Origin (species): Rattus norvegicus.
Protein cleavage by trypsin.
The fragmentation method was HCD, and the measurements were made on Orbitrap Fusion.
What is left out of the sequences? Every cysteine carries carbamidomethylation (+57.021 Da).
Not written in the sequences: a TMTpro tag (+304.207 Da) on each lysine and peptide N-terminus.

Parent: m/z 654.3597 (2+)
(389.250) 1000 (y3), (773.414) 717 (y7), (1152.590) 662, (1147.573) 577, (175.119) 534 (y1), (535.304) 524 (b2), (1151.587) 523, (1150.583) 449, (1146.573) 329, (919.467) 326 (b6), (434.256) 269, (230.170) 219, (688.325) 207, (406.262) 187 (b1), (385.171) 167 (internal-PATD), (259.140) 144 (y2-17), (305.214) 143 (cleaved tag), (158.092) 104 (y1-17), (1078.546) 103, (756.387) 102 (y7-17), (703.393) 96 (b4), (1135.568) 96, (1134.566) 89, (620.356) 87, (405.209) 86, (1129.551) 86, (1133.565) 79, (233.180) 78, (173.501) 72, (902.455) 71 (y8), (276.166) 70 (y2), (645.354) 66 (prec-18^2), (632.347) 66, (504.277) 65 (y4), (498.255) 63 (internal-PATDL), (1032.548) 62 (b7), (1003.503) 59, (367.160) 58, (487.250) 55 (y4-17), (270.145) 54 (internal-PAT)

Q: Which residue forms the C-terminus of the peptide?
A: Arginine, i.e. R.

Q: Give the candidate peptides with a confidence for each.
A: TEPATDLTR
Match confidence: very high

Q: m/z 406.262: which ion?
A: The annotation at m/z 406.262 is b1, which stands for the first residue (T), charge 1+.

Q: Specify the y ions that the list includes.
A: y1, y2, y3, y4, y7 and y8.